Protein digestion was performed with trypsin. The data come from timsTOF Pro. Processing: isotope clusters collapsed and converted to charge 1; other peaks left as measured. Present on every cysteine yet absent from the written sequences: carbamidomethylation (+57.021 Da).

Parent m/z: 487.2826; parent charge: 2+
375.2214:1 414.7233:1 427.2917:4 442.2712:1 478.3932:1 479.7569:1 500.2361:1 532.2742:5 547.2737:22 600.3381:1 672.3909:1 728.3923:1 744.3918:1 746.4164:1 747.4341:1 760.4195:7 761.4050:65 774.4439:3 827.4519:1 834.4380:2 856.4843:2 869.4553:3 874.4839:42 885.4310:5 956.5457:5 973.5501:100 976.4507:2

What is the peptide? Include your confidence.
VLK(hib)GDVEK
Chance of being right: 0.90

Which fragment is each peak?
375.2214 = y3, 547.2737 = y5, 761.4050 = y6, 874.4839 = y7, 427.2917 = b3, 827.4519 = b7, 856.4843 = y7-H2O